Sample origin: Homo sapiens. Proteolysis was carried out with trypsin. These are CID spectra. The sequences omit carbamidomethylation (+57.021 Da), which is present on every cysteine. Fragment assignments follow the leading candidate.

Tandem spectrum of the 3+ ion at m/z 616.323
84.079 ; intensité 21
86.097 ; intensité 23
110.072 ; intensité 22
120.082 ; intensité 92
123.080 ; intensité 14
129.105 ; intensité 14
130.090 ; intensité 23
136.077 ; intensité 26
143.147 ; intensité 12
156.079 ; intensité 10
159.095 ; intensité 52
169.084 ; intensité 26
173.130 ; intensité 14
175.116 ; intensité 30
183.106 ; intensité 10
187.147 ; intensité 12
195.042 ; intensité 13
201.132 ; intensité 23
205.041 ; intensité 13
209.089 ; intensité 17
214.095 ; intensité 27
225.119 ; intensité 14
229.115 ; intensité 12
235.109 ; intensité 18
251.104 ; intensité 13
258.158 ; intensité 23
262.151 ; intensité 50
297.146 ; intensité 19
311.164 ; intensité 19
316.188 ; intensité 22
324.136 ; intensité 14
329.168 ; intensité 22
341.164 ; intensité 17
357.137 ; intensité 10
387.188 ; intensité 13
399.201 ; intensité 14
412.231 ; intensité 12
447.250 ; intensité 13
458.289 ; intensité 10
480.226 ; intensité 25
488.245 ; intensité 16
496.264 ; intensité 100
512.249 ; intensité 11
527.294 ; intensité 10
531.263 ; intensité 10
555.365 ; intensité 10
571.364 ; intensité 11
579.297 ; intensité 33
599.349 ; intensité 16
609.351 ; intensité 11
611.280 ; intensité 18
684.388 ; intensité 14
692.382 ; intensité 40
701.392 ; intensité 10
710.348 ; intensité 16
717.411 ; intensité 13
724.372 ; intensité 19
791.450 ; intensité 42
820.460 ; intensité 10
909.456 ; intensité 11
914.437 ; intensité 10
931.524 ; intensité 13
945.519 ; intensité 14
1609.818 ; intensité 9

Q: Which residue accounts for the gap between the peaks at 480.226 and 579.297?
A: Subtraction gives 99.071, which matches the residue mass of valine (V) (99.068).

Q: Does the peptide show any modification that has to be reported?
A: No, nothing to report.

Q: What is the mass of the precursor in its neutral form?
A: 1845.947 Da, the result of (m/z minus 1.00728) times 3.

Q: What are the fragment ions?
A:
mz,ion
175.116,y1 +R
496.264,y4 +PSH
609.351,y5 +I
724.372,y6 +D
909.456,y8 +NA
684.388,y12 2+
324.136,b3 +DAH
480.226,b5 +GV
579.297,b6 +V
692.382,b7 +I
791.450,b8 +V
86.097,Imm-L/I
110.072,Imm-H
120.082,Imm-F

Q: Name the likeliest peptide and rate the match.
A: DAHGVVIVFNADIPSHR - secure, 99%

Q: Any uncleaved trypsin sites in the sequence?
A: None present.